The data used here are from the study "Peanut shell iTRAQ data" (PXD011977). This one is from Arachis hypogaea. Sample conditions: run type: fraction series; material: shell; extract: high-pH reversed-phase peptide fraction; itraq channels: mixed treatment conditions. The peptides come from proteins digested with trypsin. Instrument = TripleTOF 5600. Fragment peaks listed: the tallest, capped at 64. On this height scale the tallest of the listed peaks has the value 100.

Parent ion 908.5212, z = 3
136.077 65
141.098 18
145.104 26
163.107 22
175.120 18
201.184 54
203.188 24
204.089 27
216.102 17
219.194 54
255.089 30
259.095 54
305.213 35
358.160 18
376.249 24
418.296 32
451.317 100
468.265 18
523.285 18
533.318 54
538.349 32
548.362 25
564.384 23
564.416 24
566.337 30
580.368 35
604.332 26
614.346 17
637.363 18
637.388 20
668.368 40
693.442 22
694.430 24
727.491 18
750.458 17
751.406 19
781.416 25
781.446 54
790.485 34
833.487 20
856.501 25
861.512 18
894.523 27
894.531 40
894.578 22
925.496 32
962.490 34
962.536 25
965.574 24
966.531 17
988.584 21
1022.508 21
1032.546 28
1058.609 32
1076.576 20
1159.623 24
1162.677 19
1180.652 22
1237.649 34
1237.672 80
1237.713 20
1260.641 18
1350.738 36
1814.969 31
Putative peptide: (itraq8)-YAEILASQGLLTTAMEYLK(itraq8) [very strong]
Modifications: an iTRAQ 8-plex tag on the N-terminus and an iTRAQ 8-plex tag on K19
Formula: C110[13C]14H203N27[15N]2O36S
Precursor mass error: +12.5 ppm
Share of listed intensity explained: 28%
Cleavages seen: 10 of 18
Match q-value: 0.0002
Residues whose order the peaks leave open: Y1-E3, S7-Q8, L11-T12, T13-M15, E16-L18
Ion assignments:
451.317: y1
1237.672: b9
136.077: Y immonium
781.446: b4
668.368: b3
1350.738: b10
305.213: whole tag
894.523: b5
856.501: y4
1159.623: y7
965.574: b6
1180.652: b8